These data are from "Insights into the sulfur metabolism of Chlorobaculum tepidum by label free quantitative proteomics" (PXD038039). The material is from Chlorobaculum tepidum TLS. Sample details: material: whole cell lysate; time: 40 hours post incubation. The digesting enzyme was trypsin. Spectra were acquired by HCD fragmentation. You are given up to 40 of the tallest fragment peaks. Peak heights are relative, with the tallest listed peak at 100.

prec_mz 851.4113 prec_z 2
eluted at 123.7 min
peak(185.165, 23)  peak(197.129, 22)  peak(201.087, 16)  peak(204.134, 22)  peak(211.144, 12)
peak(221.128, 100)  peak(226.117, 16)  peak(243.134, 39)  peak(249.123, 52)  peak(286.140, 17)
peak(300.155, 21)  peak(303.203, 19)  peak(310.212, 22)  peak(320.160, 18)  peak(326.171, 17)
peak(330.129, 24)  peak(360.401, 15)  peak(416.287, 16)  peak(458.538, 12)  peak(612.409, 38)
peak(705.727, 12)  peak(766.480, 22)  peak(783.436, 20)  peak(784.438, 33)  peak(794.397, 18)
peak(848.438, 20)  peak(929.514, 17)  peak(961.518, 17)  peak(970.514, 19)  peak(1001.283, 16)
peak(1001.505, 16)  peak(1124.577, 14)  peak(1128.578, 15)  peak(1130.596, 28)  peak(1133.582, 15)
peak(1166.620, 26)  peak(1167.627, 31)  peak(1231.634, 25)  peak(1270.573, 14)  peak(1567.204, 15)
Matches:
- TFAEEYMAM[Oxidation]PVIVGK (0.50)
- TFAEEYM[Oxidation]AMPVIVGK (0.50)
The peaks do not settle the modification site.
Taxon: Chlorobaculum tepidum | Measured neutral mass: 1700.808 Da
Peak labels for the leading candidate:
peak(185.165, 23) [none]  peak(197.129, 22) [none]  peak(201.087, 16) [none]  peak(204.134, 22) [y2]  peak(211.144, 12) [none]
peak(221.128, 100) [a2]  peak(226.117, 16) [none]  peak(243.134, 39) [none]  peak(249.123, 52) [b2]  peak(286.140, 17) [none]
peak(300.155, 21) [none]  peak(303.203, 19) [y3]  peak(310.212, 22) [int(PVI)]  peak(320.160, 18) [b3]  peak(326.171, 17) [none]
peak(330.129, 24) [int(AEE)]  peak(360.401, 15) [none]  peak(416.287, 16) [y4]  peak(458.538, 12) [none]  peak(612.409, 38) [y6]
peak(705.727, 12) [none]  peak(766.480, 22) [y8-CH4SO]  peak(783.436, 20) [none]  peak(784.438, 33) [none]  peak(794.397, 18) [none]
peak(848.438, 20) [none]  peak(929.514, 17) [none]  peak(961.518, 17) [y9]  peak(970.514, 19) [none]  peak(1001.283, 16) [none]
peak(1001.505, 16) [none]  peak(1124.577, 14) [y10]  peak(1128.578, 15) [none]  peak(1130.596, 28) [none]  peak(1133.582, 15) [none]
peak(1166.620, 26) [none]  peak(1167.627, 31) [none]  peak(1231.634, 25) [none]  peak(1270.573, 14) [none]  peak(1567.204, 15) [none]